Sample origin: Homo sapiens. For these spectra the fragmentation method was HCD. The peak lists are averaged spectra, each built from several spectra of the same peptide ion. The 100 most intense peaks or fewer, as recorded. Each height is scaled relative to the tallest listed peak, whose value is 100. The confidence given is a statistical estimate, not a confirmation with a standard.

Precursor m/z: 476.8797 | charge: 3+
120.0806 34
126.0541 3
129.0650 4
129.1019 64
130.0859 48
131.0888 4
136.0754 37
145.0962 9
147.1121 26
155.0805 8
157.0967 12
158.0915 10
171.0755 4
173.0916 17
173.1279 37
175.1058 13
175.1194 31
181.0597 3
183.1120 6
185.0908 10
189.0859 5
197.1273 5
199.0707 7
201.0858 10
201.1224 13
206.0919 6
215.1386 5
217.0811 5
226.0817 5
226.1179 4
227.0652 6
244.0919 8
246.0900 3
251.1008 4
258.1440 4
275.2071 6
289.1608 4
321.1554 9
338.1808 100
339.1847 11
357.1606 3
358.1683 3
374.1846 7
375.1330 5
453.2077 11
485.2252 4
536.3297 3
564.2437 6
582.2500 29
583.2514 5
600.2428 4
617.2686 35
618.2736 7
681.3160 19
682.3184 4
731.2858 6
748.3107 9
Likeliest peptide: KNMQDMVEDYR [confident, 99%]
PTMs: none
Formula: C58H93N17O21S2
From protein: Keratin, type II cytoskeletal 1 (KRT1, P04264)
Position in protein: 257-267
Residues whose order the peaks leave open: K1-M3, Q4-D5
Identified fragments: y2 at 338.1808 | imm Y at 136.0754 | b5 at 617.2686 | y1 at 175.1194 | y4 at 582.2500 | y5 at 681.3160 | y3 at 453.2077 | y2 13C at 339.1847 | y1-NH3 at 158.0915 | b6 at 748.3107 | y2-NH3 at 321.1554 | internal QD at 244.0919 | b3 at 374.1846 | b5 13C at 618.2736 | y4-H2O at 564.2437 | b6-NH3 at 731.2858 | internal MQD at 375.1330 | y4 13C at 583.2514 | b5-NH3 at 600.2428 | b2-NH3 at 226.1179 | y5 13C at 682.3184 | internal NM at 246.0900 | b3-NH3 at 357.1606